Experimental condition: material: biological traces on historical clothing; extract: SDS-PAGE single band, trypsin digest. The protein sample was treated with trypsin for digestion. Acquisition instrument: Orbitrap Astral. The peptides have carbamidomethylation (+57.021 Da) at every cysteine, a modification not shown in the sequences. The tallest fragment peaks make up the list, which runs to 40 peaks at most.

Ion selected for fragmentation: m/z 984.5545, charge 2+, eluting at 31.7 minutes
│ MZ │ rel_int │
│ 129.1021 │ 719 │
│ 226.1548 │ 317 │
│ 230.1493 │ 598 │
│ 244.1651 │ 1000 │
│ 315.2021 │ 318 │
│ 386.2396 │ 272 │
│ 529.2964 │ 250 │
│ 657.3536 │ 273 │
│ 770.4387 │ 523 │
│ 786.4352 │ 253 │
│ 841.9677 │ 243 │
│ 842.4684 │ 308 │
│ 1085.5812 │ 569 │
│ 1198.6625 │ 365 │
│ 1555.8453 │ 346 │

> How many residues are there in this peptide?
It has 19 residues.

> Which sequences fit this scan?
ALTKDQLIADIAESIAAPK
Est. probability: 0.99

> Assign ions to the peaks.
129.10 is y1-H2O, 226.15 is y2-H2O, 230.15 is int TK, 244.17 is y2, 315.20 is y3, 386.24 is y4, 529.30 is b5, 657.35 is b6, 770.44 is b7, 786.44 is y8, 841.97 is y16(2+), 842.47 is y16(2+) M+1, 1085.58 is y11, 1198.66 is y12

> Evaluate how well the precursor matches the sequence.
Taking 984.5542 as the calculated m/z, the error equals +0.3 ppm.